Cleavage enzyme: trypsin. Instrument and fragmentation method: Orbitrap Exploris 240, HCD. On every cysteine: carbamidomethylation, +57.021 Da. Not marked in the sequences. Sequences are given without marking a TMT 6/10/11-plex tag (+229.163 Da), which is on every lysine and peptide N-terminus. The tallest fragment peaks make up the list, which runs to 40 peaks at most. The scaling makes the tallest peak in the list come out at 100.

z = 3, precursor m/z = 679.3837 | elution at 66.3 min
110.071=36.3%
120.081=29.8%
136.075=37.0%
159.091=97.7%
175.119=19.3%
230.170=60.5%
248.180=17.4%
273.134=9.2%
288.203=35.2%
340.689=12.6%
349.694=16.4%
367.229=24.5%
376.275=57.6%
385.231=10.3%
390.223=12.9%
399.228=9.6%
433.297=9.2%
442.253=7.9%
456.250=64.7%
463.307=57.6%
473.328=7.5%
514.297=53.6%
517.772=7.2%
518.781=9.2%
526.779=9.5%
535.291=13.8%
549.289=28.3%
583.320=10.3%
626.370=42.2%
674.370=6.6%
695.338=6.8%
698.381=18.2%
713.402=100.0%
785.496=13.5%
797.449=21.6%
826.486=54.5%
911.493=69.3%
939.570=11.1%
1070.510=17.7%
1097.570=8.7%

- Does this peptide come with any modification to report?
  No.

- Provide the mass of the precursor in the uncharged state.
  A neutral mass of 2035.129 Da follows from (m/z − 1.00728) × 3.

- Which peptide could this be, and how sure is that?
    HFPSVNWLISYSK (99%)

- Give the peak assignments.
  m/z 110.071: immonium H
m/z 120.081: immonium F
m/z 136.075: immonium Y
m/z 159.091: immonium W
m/z 230.170: intact tag
m/z 340.689: b4-H2O(2+)
m/z 349.694: b4(2+)
m/z 367.229: b1
m/z 376.275: y1
m/z 390.223: b5-H2O(2+)
m/z 399.228: b5(2+)
m/z 456.250: b6(2+)
m/z 463.307: y2
m/z 514.297: b2
m/z 549.289: b7(2+)
m/z 626.370: y3
m/z 698.381: b4
m/z 713.402: y4
m/z 797.449: b5
m/z 826.486: y5
m/z 911.493: b6
m/z 939.570: y6
m/z 1097.570: b7

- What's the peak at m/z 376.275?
  m/z 376.275 is y1: the last residue (K), charge 1+.

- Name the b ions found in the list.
  b1, b2, b4, b5, b6 and b7.

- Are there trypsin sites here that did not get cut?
  None present.